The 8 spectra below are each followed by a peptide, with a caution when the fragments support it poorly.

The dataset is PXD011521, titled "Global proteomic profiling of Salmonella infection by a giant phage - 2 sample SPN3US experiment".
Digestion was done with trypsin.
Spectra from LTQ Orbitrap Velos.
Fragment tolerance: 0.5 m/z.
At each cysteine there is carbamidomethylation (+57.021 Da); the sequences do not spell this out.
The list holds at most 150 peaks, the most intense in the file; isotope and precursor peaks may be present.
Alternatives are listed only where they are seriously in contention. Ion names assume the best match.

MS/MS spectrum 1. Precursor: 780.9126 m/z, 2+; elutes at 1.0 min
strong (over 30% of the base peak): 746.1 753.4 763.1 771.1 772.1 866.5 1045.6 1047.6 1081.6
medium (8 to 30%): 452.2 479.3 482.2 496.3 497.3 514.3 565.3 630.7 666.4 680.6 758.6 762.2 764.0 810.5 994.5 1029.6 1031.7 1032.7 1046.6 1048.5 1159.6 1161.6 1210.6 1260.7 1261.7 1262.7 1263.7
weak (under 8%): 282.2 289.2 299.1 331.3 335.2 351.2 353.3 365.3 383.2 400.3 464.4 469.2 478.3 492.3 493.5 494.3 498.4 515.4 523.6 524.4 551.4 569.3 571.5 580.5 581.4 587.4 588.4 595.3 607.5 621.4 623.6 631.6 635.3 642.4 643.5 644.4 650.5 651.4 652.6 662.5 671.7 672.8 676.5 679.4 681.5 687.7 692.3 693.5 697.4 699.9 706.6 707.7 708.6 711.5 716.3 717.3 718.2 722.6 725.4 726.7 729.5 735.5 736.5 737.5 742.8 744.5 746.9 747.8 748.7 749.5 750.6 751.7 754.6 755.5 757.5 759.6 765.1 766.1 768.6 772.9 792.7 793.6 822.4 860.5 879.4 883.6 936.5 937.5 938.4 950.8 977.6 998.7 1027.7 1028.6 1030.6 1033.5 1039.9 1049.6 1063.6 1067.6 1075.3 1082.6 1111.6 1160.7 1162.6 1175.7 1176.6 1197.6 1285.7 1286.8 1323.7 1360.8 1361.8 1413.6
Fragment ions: none made
Assignment: no peptide assigned

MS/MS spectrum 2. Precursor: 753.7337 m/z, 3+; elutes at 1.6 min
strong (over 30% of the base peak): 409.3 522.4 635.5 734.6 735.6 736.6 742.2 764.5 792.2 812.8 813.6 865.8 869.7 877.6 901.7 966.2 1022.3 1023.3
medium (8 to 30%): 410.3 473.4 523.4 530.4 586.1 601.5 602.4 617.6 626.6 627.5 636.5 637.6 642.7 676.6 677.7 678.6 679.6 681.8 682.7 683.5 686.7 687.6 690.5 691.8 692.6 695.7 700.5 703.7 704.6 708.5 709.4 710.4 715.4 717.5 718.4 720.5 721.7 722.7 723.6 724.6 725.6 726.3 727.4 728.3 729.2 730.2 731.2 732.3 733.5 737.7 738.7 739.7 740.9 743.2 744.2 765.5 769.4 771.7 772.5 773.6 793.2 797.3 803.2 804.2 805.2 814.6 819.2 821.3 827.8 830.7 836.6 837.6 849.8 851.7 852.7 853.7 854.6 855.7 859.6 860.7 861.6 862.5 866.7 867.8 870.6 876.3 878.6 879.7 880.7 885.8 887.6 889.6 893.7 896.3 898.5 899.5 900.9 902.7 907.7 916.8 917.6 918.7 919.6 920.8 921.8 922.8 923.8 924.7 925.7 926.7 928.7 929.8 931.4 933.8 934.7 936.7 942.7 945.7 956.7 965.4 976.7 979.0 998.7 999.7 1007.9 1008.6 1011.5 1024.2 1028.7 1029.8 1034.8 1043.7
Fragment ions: 409.3 = y3, 410.3 = y3 13C, 522.4 = y4, 523.4 = y4 13C, 635.5 = y5 or b11^2, 764.5 = y6, 765.5 = y6 13C, 769.4 = b7, 812.8 = b14^2, 869.7 = b15^2, 877.6 = y7, 878.6 = y7 13C, 898.5 = b8
Assignment: TTNTHTLQ(deam)IEEILELLPHR
Confidence in the match: 20%
Could also be: TTN(deam)THTLQIEEILELLPHR - 20%; another sequence or form - 60%
The fragments leave the site open.

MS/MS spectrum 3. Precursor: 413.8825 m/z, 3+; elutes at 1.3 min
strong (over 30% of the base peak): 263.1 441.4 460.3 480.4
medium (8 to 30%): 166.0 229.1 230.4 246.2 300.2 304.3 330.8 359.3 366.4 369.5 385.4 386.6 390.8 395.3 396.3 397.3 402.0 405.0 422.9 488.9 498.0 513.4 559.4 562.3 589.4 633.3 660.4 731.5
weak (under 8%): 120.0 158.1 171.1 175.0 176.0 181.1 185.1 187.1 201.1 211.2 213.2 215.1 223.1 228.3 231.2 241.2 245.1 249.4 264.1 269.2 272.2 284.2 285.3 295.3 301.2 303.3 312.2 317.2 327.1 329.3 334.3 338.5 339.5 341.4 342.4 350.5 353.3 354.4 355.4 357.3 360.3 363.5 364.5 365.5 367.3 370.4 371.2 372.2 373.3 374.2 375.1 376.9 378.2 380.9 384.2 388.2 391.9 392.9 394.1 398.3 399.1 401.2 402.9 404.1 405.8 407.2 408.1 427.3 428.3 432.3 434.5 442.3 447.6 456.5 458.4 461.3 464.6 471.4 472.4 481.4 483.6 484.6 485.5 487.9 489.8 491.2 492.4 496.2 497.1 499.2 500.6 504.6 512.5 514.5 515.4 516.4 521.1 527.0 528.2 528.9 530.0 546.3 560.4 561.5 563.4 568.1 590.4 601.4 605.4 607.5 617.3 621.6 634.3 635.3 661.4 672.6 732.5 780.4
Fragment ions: 229.1 = y2-NH3, 246.2 = y2, 263.1 = b2, 304.3 = y5^2, 330.8 = y6-H2O^2, 359.3 = y3, 360.3 = y3 13C, 366.4 = y7-H2O^2, 378.2 = b3, 390.8 = b7^2, 422.9 = y8-H2O^2, 441.4 = b8^2, 460.3 = y4, 461.3 = y4 13C, 480.4 = y9-H2O^2, 488.9 = b9-H2O^2, 491.2 = b4, 498.0 = b9^2, 562.3 = b5, 563.4 = b5 13C, 589.4 = y5-H2O, 633.3 = b6, 634.3 = b6 13C, 660.4 = y6-H2O, 731.5 = y7-H2O, 732.5 = y7-H2O 13C, 780.4 = b7
Assignment: VM(diox)DLAAFTLAR
Confidence in the match: 85%
Could also be: another sequence or form - 15%

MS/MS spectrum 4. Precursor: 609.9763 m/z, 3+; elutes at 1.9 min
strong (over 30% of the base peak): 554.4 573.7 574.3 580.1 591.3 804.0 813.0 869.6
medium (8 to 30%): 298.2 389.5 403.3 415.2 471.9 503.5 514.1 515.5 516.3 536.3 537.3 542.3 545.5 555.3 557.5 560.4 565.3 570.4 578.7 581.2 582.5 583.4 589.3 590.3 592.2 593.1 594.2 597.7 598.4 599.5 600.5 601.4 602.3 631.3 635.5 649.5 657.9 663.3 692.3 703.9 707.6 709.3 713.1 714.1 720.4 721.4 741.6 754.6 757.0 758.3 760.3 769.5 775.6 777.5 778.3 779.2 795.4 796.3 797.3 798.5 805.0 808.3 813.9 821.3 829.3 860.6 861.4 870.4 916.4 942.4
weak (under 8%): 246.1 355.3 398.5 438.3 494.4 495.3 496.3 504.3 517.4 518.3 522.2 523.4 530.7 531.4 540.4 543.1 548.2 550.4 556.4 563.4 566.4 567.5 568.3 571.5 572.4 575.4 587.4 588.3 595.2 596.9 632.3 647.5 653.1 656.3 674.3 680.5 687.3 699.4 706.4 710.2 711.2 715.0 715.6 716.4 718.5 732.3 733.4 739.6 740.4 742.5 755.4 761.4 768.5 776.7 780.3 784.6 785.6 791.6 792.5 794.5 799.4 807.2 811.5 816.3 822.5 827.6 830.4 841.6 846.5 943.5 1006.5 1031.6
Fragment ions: 403.3 = y4, 554.4 = b11^2, 573.7 = b12-H2O^2, 591.3 = b6-NH3, 663.3 = y6, 709.3 = b7, 710.2 = b7 13C, 720.4 = y7, 721.4 = y7 13C, 777.5 = b15^2, 796.3 = b8, 797.3 = b8 13C, 804.0 = b16-H2O^2, 813.0 = b16^2, 821.3 = y8, 822.5 = y8 13C, 869.6 = b17^2, 1006.5 = b10, 1031.6 = y10
Assignment: STYANATSPLTGFLEALA with an M+1 precursor
Confidence in the match: 45%
Could also be: NTYASATSPLTGFLEALA with an M+1 precursor - 40%
The fragments do not clearly separate these candidates.

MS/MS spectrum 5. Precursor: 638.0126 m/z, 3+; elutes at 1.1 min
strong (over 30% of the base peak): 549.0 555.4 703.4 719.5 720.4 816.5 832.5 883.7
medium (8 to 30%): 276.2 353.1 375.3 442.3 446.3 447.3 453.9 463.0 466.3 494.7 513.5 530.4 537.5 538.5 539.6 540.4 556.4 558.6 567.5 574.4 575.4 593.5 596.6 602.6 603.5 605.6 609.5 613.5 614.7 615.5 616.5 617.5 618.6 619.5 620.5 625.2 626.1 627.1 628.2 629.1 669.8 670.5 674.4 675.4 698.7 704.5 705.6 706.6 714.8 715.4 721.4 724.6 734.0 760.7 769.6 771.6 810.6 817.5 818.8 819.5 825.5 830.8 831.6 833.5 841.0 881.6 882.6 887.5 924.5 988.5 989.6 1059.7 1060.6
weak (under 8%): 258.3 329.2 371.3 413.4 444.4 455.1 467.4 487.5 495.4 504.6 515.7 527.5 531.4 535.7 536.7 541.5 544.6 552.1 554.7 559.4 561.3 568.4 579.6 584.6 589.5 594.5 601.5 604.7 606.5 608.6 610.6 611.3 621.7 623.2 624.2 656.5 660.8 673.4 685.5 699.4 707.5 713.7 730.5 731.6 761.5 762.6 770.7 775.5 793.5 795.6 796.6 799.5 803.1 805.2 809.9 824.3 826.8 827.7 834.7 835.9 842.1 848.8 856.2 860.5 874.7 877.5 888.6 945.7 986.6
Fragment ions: 276.2 = y2, 371.3 = b3, 375.3 = y3, 446.3 = y4, 463.0 = b9^2, 494.7 = y9^2, 513.5 = b10^2, 549.0 = b11^2, 574.4 = y5, 575.4 = y5 13C, 605.6 = b12^2, 703.4 = y6, 734.0 = b14^2, 769.6 = b15^2, 771.6 = y15^2, 799.5 = y7-NH3, 816.5 = y7, 817.5 = y7 13C, 825.5 = b8, 835.9 = y16^2, 883.7 = b17^2, 887.5 = y8, 888.6 = y8 13C, 924.5 = b9, 988.5 = y9, 989.6 = y9 13C
Assignment: LKQ(deam)PANATVTAIEQAVEK
Confidence in the match: 55%
Could also be: LKQPAN(deam)ATVTAIEQAVEK - 40%
The fragments leave the site open.

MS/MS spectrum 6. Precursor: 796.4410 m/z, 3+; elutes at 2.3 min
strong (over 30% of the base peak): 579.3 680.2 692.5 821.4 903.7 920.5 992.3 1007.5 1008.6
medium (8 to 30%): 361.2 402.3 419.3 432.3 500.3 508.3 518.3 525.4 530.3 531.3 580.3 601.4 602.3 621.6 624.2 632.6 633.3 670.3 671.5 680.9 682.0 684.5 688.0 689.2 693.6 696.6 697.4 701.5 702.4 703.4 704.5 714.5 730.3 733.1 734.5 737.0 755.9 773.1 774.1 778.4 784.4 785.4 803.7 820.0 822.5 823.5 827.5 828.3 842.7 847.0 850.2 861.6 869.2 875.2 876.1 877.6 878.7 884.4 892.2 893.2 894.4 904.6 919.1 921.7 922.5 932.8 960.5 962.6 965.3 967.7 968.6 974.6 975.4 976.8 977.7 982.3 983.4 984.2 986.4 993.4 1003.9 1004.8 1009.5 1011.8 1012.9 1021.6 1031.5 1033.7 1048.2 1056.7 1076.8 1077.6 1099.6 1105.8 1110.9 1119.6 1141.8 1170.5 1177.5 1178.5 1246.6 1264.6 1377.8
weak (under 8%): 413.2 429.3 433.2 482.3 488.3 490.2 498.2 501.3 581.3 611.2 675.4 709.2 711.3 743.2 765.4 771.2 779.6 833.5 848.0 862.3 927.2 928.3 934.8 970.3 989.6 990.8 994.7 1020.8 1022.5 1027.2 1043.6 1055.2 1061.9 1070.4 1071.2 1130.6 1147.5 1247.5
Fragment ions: none made
Assignment: unidentified

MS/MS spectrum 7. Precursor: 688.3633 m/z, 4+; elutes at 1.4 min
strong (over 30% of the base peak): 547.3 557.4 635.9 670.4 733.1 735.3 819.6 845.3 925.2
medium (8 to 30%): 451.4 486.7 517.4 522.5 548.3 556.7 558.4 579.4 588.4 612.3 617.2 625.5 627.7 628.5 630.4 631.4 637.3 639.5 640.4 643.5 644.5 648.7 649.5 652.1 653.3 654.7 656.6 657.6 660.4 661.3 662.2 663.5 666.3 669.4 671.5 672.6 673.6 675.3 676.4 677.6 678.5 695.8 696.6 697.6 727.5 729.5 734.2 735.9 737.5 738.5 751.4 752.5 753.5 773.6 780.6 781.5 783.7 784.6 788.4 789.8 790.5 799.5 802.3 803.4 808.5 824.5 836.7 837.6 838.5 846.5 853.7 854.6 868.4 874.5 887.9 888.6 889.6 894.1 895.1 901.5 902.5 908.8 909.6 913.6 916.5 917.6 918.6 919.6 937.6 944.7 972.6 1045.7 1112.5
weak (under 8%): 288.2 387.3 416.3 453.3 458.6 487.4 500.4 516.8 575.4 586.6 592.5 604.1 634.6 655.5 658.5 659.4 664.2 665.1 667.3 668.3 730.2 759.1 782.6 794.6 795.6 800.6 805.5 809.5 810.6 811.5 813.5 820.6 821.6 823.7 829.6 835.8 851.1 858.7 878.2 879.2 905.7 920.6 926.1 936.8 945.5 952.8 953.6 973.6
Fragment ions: 547.3 = y5, 548.3 = y5 13C, 660.4 = y6, 727.5 = b15^2, 733.1 = y15^2, 788.4 = y7, 819.6 = b17^2, 845.3 = y8, 846.5 = y8 13C, 901.5 = b9, 902.5 = b9 13C, 916.5 = y9, 917.6 = b19^2, 925.2 = y19^2, 972.6 = b10 or b21-H2O^2, 1045.7 = b22^2, 1112.5 = y11
Assignment: FAGDLGQLVAAQNPALAPVAGQIPSDTK with an M+1 precursor
Confidence in the match: 90%

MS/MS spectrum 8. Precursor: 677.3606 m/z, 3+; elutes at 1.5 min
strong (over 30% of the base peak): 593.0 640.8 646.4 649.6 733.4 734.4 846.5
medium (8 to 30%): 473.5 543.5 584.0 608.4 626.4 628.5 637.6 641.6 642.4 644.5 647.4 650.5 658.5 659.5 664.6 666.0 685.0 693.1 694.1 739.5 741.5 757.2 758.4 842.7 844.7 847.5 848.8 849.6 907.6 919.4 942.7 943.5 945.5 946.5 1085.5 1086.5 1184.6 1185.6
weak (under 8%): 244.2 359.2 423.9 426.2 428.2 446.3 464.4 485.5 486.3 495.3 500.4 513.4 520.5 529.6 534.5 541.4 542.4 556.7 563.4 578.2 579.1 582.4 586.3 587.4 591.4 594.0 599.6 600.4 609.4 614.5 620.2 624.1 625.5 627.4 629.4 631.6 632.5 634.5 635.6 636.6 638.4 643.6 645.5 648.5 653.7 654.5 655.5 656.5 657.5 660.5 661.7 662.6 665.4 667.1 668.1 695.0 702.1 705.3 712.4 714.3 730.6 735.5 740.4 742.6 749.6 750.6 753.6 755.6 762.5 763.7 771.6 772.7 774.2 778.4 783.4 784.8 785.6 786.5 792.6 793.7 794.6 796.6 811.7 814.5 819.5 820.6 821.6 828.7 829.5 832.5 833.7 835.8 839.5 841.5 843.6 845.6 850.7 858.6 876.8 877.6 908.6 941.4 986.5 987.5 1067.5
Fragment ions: 244.2 = b2, 473.5 = y9^2, 543.5 = b11^2, 584.0 = b12-H2O^2, 593.0 = b12^2, 628.5 = y13-H2O^2 or y6-H2O, 637.6 = y13^2, 644.5 = b6, 646.4 = y6, 647.4 = y6 13C, 649.6 = b13^2, 685.0 = y14-H2O^2, 693.1 = b14^2, 733.4 = y7, 734.4 = y7 13C, 739.5 = b7-H2O, 741.5 = b15^2 or y15-H2O^2, 814.5 = b8, 844.7 = y17^2, 846.5 = y8, 847.5 = y8 13C, 942.7 = b19^2 or y19-NH3^2, 945.5 = y9, 946.5 = y9 13C, 986.5 = b10, 987.5 = b10 13C, 1085.5 = b11, 1086.5 = b11 13C, 1184.6 = b12, 1185.6 = b12 13C
Assignment: ENVTSIIGN(deam)GVVLSPSALMK
Confidence in the match: 90%